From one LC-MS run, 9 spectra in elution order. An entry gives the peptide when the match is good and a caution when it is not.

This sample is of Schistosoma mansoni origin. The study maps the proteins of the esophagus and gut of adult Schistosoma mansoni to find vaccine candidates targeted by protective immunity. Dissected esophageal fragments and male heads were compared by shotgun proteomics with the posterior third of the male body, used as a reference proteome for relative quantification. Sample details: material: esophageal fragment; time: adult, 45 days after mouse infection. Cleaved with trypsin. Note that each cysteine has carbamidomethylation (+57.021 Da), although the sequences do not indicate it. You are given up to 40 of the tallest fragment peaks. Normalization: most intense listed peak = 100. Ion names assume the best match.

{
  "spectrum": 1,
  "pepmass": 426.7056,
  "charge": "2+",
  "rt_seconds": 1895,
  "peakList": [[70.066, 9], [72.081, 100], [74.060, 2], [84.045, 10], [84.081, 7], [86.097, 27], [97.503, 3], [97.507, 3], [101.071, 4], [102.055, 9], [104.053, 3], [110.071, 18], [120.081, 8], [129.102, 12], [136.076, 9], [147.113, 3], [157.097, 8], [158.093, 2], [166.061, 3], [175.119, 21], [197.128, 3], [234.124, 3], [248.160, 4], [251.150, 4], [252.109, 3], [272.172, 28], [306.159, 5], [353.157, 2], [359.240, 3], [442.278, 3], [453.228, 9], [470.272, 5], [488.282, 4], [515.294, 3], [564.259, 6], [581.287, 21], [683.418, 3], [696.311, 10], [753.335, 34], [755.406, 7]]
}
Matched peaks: imm(V) at 72.081 | imm(Q-NH3) at 84.045 | imm(Q) at 101.071 | imm(M) at 104.053 | imm(F) at 120.081 | a2 at 129.102 | b2 at 157.097 | y1-NH3 at 158.093 | y1 at 175.119 | y2 at 306.159 | y3 at 453.228 | y4-NH3 at 564.259 | y4 at 581.287 | y5 at 696.311 | y6 at 753.335
Potential peptides:
1) VGDQFMR: very high

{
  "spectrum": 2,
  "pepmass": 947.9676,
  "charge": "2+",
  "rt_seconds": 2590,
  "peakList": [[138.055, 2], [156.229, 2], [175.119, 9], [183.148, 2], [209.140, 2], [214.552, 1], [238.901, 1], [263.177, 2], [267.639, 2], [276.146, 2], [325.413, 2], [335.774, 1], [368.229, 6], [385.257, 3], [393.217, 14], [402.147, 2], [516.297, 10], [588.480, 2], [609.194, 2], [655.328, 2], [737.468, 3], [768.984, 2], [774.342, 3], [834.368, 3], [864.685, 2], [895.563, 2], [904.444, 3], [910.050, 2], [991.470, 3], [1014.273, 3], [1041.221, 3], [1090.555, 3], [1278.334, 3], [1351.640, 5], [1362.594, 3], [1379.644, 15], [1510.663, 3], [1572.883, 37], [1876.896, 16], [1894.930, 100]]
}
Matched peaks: y1 at 175.119 | y3-NH3 at 368.229 | y3 at 385.257 | y4 at 516.297 | b7 at 904.444 | y9 at 991.470 | y10 at 1090.555 | a12 at 1351.640 | b12-NH3 at 1362.594 | b12 at 1379.644 | b13 at 1510.663 | precursor at 1894.930
Potential peptides:
1) RFNQVCVGTTSEMPLR: high

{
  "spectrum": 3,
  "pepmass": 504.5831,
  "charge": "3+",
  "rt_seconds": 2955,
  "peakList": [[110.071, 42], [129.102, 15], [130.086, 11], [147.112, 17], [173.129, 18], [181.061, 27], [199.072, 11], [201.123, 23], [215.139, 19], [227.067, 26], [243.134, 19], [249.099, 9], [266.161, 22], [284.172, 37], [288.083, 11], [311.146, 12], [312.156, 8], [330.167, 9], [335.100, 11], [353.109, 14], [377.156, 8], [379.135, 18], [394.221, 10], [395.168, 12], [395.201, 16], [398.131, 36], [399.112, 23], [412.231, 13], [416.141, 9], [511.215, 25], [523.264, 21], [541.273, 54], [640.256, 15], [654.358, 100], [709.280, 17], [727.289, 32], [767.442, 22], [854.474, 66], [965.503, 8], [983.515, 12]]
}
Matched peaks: imm(H) at 110.071 | y1-H2O at 129.102 | y1-NH3 at 130.086 | y1 at 147.112 | int SL-CO at 173.129 | int SL at 201.123 | int LE-CO at 215.139 | b2-NH3 at 227.067 | int LE at 243.134 | y2-H2O at 266.161 | y2 at 284.172 | int DGD at 288.083 | int LES-H2O at 312.156 | int LES at 330.167 | int EQH-H2O at 377.156 | y3-H2O at 394.221 | int EQH at 395.168 | y3-NH3 at 395.201 | b4-H2O at 398.131 | b4-NH3 at 399.112 | y3 at 412.231 | b4 at 416.141 | b5-H2O at 511.215 | y4-H2O at 523.264 | y4 at 541.273 | b6-H2O at 640.256 | y5 at 654.358 | b7-H2O at 727.289 | y6 at 767.442 | y7 at 854.474 | y8-H2O at 965.503 | y8 at 983.515
Potential peptides:
1) QDGDLESLLEQHK: very high

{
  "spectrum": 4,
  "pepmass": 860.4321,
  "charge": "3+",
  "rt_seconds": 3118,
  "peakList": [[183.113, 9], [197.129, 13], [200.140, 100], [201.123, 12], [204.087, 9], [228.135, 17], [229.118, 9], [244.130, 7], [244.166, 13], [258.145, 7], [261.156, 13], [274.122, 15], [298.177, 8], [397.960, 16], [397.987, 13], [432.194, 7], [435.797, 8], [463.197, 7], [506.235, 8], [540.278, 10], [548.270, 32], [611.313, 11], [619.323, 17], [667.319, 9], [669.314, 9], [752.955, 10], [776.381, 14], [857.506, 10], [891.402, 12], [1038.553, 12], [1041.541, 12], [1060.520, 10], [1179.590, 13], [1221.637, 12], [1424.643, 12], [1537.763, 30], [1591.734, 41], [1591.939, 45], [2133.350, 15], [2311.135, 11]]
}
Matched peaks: a2 at 200.140 | b2 at 228.135 | y2-NH3 at 244.130 | y2 at 261.156 | int PVT at 298.177 | int PVTNQ at 540.278 | y5 at 548.270 | int PVTNQA at 611.313 | y7 at 776.381 | y8 at 891.402
Potential peptides:
1) NIPVTNQAAIDKYM[Oxidation]IDLDGTENK: low

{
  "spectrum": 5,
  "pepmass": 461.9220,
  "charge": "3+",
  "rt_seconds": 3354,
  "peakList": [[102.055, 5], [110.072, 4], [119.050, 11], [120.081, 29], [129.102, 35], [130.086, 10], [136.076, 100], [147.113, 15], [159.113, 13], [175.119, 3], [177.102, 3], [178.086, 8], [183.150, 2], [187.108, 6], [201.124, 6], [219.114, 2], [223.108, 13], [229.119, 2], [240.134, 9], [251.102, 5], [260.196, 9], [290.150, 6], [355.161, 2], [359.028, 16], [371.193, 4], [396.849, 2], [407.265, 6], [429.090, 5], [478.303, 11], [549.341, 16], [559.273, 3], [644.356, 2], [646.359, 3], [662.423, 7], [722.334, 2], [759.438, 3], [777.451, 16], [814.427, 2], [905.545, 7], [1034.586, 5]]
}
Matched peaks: imm(E) at 102.055 | imm(F) at 120.081 | y1-H2O at 129.102 | y1-NH3 at 130.086 | imm(Y) at 136.076 | y1 at 147.113 | int SV-CO at 159.113 | int SV at 187.108 | int VE-CO at 201.124 | int AF at 219.114 | a2 at 223.108 | int VE at 229.119 | b2 at 251.102 | y2 at 260.196 | int AAF at 290.150 | int DIAA at 371.193 | y3 at 407.265 | y4 at 478.303 | y5 at 549.341 | y6 at 662.423 | b6 at 722.334 | y7-H2O at 759.438 | y7 at 777.451 | y8 at 905.545 | y9 at 1034.586
Potential peptides:
1) YSVEKDIAAFIK: very high

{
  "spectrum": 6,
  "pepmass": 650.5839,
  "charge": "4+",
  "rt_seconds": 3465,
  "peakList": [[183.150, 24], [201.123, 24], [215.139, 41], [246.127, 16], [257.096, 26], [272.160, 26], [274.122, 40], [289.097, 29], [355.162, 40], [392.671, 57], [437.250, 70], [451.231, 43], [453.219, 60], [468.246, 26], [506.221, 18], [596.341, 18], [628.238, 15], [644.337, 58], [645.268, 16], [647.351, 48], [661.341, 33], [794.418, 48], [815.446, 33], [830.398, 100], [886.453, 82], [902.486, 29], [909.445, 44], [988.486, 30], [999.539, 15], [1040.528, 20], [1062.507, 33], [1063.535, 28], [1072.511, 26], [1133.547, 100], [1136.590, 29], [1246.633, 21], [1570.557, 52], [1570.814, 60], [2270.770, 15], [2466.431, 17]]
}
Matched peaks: a2 at 246.127 | b2 at 274.122 | int PQE at 355.162 | y4 at 437.250 | int PQEL at 468.246 | b5-NH3 at 628.238 | b5 at 645.268 | y6 at 661.341 | b7 at 886.453 | y8 at 902.486 | y9 at 1062.507 | y10 at 1133.547 | y11 at 1246.633
Potential peptides:
1) ICQNEIKPQELIACLQSHPIHA: high

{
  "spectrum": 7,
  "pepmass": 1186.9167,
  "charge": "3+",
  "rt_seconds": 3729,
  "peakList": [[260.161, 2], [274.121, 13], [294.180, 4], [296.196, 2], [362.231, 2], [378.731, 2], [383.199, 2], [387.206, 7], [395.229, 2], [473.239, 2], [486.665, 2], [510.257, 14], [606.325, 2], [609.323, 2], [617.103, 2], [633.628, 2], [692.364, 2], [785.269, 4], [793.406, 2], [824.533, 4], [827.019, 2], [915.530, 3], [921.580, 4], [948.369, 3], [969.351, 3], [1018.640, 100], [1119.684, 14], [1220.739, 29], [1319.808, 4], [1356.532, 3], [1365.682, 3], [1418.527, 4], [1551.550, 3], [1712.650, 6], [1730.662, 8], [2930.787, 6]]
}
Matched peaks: int PPV at 294.180 | int PPVT at 395.229 | int PPVTD at 510.257 | int PPVTDV at 609.323 | b7 at 785.269 | y8 at 824.533 | y9 at 921.580 | b9 at 969.351 | y10 at 1018.640 | y11 at 1119.684 | y12 at 1220.739 | y13 at 1319.808 | b14 at 1418.527 | b18-H2O at 1712.650 | b18 at 1730.662
Potential peptides:
1) NDDESHSPSSSSSTPAGSPPVTDVTTPPPAAALLLR: high

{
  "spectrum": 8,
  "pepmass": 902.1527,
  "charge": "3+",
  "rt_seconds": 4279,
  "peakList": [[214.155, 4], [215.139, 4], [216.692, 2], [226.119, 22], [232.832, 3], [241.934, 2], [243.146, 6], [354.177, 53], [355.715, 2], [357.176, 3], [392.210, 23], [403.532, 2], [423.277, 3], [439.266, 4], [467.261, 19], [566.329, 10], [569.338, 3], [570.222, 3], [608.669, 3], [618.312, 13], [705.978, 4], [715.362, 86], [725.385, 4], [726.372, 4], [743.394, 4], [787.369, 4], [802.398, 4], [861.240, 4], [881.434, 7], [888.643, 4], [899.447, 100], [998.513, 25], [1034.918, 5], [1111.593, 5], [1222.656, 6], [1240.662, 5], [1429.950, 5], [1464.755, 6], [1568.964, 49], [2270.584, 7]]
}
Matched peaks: a2 at 215.139 | int PQ at 226.119 | int PQQ at 354.177 | int AGLD at 357.176 | int PQQI at 467.261 | int PQQIV at 566.329 | y6 at 618.312 | y7 at 715.362 | b7-H2O at 725.385 | b7-NH3 at 726.372 | b7 at 743.394 | y8 at 802.398 | y9-H2O at 881.434 | y9 at 899.447 | y10 at 998.513 | y11 at 1111.593 | b12-H2O at 1222.656 | b12 at 1240.662 | y14 at 1464.755
Potential peptides:
1) ELTLTNAGLDIVPQQIVPSPPGTESK: high

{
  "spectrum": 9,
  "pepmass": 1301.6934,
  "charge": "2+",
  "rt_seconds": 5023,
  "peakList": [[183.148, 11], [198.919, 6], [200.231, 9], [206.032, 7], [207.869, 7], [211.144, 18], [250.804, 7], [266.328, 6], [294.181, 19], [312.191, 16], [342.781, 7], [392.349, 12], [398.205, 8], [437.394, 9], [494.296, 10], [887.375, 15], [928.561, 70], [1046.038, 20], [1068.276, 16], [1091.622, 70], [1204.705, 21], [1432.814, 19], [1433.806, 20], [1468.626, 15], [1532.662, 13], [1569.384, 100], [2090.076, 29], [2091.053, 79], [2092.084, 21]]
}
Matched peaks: int PL-CO at 183.148 | int PL at 211.144 | int PLT-H2O at 294.181 | int PLT at 312.191 | b5-H2O at 494.296 | y8 at 928.561 | y18 2+ at 1046.038 | y9 at 1091.622 | y10 at 1204.705 | y12 at 1432.814 | y12 iso1 at 1433.806
Potential peptides:
1) LSPLTPPDYDAEVIYPLPSVIFR: low